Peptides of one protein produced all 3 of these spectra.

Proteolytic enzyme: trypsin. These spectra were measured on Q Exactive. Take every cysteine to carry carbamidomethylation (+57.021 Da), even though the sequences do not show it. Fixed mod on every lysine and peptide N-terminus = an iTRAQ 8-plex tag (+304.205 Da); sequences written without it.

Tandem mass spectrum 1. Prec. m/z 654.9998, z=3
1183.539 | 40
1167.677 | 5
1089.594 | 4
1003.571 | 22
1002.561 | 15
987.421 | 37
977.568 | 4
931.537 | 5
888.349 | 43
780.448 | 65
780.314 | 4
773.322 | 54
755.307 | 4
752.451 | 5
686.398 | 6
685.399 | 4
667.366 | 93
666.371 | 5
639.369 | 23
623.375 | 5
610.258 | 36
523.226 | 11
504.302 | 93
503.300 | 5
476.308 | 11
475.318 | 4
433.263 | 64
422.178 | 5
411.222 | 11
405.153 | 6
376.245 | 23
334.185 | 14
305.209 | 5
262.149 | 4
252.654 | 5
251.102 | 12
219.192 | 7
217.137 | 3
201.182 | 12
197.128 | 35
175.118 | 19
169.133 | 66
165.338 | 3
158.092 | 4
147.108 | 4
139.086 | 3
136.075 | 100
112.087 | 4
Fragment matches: {"y(1)": 175.118, "y(2)": 262.149, "y(3)": 422.178, "y(4)": 523.226, "y(5)": 610.258, "y(6)": 773.322, "y(7)": 888.349, "y(8)": 987.421, "y(10)": 1183.539, "b(1)": 433.263, "b(2)": 504.302, "b(3)": 667.366, "b(4)": 780.448, "y(1)-NH3": 158.092, "y(3)-NH3": 405.153, "y(6)-H2O": 755.307, "a(2)": 476.308, "a(3)": 639.369, "a(4)": 752.451, "internal PV-CO": 169.133, "internal PV": 197.128, "internal YS": 251.102, "internal PVVD": 411.222, "imm(R-NH3)": 112.087, "imm(Y)": 136.075, "whole tag": 305.209}
Best match: QAYLPVVDYSTCSR
Match confidence: 0.99

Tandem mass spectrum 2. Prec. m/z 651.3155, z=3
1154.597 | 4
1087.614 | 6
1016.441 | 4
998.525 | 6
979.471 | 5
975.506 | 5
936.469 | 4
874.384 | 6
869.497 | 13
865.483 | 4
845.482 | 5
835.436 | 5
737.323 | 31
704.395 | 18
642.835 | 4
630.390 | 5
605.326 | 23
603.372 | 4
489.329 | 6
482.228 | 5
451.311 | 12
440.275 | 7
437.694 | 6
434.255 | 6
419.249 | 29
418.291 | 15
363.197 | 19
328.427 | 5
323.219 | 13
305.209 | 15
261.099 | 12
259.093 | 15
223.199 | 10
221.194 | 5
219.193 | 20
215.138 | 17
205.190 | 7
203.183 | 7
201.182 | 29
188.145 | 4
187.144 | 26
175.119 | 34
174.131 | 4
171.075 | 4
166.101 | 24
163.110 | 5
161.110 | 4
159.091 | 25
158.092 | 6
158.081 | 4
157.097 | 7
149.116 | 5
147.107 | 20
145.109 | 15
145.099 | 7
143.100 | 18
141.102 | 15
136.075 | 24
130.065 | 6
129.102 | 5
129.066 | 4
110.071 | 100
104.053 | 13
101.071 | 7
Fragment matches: {"y(1)": 175.119, "y(3)": 363.197, "y(6)": 737.323, "y(7)": 874.384, "y(7)++": 437.694, "y(9)": 1016.441, "b(1)": 419.249, "b(2)": 605.326, "b(3)": 704.395, "b(4)": 835.436, "b(5)": 936.469, "y(1)-NH3": 158.092, "imm(M)": 104.053, "imm(H)": 110.071, "imm(W)": 159.091, "whole tag": 305.209}
Best match: NWVMTAAHCVDTSR
Match confidence: 0.99

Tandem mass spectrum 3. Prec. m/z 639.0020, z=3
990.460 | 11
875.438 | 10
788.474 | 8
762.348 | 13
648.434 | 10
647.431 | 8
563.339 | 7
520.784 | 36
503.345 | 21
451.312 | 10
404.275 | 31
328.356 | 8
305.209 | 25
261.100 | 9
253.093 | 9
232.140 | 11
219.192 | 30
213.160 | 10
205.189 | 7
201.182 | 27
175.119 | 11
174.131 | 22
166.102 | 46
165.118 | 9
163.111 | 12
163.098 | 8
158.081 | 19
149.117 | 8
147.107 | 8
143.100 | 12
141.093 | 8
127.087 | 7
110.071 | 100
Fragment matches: {"y(1)": 175.119, "y(2)": 232.140, "y(6)": 762.348, "y(7)": 875.438, "y(8)": 990.460, "b(1)": 404.275, "b(2)": 503.345, "b(5)": 788.474, "b(7)++": 520.784, "internal VL": 213.160, "internal DH": 253.093, "imm(H)": 110.071, "whole tag": 305.209}
Best match: VVLGDHDIYTHEGR
Match confidence: 0.99

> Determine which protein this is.
pancreatic elastase (Ela3, B2ZA46).

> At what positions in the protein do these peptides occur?
NWVMTAAHCVDTSR (67-80), VVLGDHDIYTHEGR (84-97), QAYLPVVDYSTCSR (176-189).

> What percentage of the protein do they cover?
Covered: 42 of 266 residues = 16%.